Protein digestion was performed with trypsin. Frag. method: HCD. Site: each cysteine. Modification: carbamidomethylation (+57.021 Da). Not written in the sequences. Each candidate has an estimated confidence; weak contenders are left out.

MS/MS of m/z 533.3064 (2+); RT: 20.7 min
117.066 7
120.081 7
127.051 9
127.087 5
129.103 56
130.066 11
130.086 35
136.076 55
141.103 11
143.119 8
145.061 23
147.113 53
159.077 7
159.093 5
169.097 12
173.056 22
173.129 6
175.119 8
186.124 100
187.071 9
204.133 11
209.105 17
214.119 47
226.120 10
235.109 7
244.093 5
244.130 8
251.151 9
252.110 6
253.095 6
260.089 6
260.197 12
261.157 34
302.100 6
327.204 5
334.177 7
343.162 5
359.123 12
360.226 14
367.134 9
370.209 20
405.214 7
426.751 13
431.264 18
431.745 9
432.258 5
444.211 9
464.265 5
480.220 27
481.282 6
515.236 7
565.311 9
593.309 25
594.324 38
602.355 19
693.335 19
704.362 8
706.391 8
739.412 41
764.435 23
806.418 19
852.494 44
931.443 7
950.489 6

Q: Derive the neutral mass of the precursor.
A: Subtract 1.00728 from the m/z and multiply the result by 2: 1064.598 Da.

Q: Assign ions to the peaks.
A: 147.113 (y1) | 260.197 (y2) | 602.355 (y5) | 739.412 (y6) | 370.209 (y6 2+) | 852.494 (y7) | 426.751 (y7 2+) | 214.119 (b2) | 327.204 (b3) | 464.265 (b4) | 693.335 (b6) | 806.418 (b7) | 129.103 (y1-H2O) | 130.086 (y1-NH3) | 186.124 (a2) | 343.162 (internal-NDI) | 480.220 (internal-IHND)

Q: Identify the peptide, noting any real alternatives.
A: NVIHNDIIK (confidence 99%)

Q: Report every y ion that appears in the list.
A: y1, y2, y5, y6 and y7.

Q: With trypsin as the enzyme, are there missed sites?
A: Missed cleavages: none.

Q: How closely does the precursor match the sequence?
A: Calculated m/z 533.3062 implies an error of +0.4 ppm.

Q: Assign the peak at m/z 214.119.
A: The ion at m/z 214.119 is b2, corresponding to the first 2 residues (NV), charge 1+.